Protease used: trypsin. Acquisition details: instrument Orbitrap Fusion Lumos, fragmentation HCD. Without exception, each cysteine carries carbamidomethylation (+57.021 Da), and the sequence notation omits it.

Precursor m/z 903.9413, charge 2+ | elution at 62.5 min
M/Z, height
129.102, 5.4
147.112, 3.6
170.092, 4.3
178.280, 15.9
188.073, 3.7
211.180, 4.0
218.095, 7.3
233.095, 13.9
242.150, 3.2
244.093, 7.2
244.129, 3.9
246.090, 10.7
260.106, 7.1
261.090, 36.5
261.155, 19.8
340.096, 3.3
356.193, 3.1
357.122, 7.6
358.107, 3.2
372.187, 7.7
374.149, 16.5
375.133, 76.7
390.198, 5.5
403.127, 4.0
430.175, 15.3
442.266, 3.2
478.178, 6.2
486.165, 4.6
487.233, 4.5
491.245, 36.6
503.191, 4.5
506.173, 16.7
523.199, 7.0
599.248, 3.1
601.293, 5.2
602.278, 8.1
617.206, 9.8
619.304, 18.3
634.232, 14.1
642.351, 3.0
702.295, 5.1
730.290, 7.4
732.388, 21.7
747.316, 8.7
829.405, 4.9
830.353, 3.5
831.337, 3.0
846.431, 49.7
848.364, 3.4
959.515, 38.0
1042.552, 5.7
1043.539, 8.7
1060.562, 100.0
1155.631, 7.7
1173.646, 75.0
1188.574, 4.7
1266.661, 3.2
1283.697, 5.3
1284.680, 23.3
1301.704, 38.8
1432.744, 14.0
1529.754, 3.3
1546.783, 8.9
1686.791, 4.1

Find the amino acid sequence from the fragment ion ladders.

The precursor m/z of 903.9413 at charge 2+ translates to a neutral mass of 1805.868 Da.

For the y series, read from the C-terminus and start from water plus a proton (19.018):
y1 147.112: +128.094 = K
y2 261.155: +114.043 = N
y3 390.198: +129.043 = E
y4 491.245: +101.047 = T
y5 619.304: +128.059 = Q
y6 732.388: +113.084 = L/I
y7 846.431: +114.043 = N
y8 959.515: +113.084 = L/I
y9 1060.562: +101.047 = T
y10 1173.646: +113.084 = L/I
y11 1301.704: +128.058 = Q
y12 1432.744: +131.040 = M
y13 1546.783: +114.039 = N
Delta mass, final y ion to intact peptide (MH+): 260.09 = a gap that fits E + M (order open)

From a start of one proton (1.007), the b ions read from the N-terminal end:
b2 261.090: +260.083 = a gap that fits E + M (order open)
b3 375.133: +114.043 = N
b4 506.173: +131.040 = M
b5 634.232: +128.059 = Q
b6 747.316: +113.084 = L/I
b7 848.364: +101.048 = T
b? 1188.574: +340.210 = an unresolved gap

That gives (260.083 Da)NMQLTLNLQTENK; these steps do not settle the rest. L stands for leucine or isoleucine, which have the same mass.

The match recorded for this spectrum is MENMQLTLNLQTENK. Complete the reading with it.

ME accounts for the 260.083 gap (calc. 260.083).
Its calculated mass is 1805.865 Da, and the precursor gives 1805.868.

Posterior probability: 0.99
Identified fragments: 129.102 = y_1-H2O; 147.112 = y_1; 218.095 = int(NM-CO); 233.095 = a_2; 242.150 = int(QL); 244.093 = int(EN); 244.129 = y_2-NH3; 246.090 = int(NM); 260.106 = int(MQ); 261.090 = b_2; 261.155 = y_2; 356.193 = int(NLQ); 357.122 = b_3-H2O; 358.107 = b_3-NH3; 372.187 = y_3-H2O; 374.149 = int(NMQ); 375.133 = b_3; 390.198 = y_3; 442.266 = int(LTLN); 478.178 = a_4; 487.233 = int(NMQL); 491.245 = y_4; 503.191 = int(ENMQ); 506.173 = b_4; 601.293 = y_5-H2O; 602.278 = y_5-NH3; 617.206 = b_5-NH3; 619.304 = y_5; 634.232 = b_5; 642.351 = y_11-H2O++; 730.290 = b_6-NH3; 732.388 = y_6; 747.316 = b_6; 829.405 = y_7-NH3; 830.353 = b_7-H2O; 831.337 = b_7-NH3; 846.431 = y_7; 848.364 = b_7; 959.515 = y_8; 1042.552 = y_9-H2O; 1043.539 = y_9-NH3; 1060.562 = y_9; 1155.631 = y_10-H2O; 1173.646 = y_10; 1188.574 = b_10; 1283.697 = y_11-H2O; 1284.680 = y_11-NH3; 1301.704 = y_11; 1432.744 = y_12; 1529.754 = y_13-NH3; 1546.783 = y_13